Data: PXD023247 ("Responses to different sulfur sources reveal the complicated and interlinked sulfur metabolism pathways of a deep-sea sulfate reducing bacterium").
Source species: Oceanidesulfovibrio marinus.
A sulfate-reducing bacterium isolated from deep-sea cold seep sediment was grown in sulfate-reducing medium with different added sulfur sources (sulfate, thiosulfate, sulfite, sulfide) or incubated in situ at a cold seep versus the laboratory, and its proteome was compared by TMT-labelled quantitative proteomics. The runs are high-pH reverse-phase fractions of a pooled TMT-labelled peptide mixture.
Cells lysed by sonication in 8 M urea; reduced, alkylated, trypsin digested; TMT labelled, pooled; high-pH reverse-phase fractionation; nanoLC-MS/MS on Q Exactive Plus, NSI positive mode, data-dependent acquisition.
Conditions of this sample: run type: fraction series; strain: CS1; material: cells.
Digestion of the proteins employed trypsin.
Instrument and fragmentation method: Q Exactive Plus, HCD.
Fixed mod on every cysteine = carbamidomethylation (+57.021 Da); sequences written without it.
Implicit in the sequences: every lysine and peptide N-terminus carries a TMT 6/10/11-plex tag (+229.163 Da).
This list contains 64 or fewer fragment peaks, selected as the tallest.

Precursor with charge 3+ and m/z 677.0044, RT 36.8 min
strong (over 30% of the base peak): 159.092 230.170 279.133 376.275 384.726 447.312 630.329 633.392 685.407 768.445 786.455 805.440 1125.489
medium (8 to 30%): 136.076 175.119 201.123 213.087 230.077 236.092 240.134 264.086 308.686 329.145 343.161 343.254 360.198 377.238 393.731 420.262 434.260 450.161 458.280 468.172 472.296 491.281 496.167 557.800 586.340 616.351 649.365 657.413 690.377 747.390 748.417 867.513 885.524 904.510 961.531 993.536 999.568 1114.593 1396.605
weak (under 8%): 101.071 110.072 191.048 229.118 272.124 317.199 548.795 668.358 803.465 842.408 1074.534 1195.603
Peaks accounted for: y1 = 376.275, y2 = 447.312, y3 = 633.392, y3++ = 317.199, y4 = 748.417, y5 = 805.440, y6 = 904.510, b1 = 343.254, b2 = 458.280, b4 = 630.329, b6 = 842.408, b9 = 1125.489, b12 = 1396.605, y3-NH3++ = 308.686, internal EV-CO = 201.123, internal DP = 213.087, internal EV = 229.118, internal VGD = 272.124, internal GEVG = 343.161, internal PDD(-h2o)GE = 496.167, Imm-W = 159.092, intact tag = 230.170
Candidate: IDGDPDD(-h2o)GEVGDWAK
Probability correct: 0.50
Other candidates: IDGDPDDGE(-h2o)VGDWAK, 0.40; something unlisted, 0.10
Positional isomers that this scan does not fully resolve.
Species: Oceanidesulfovibrio marinus
Observed mass: 2027.991 Da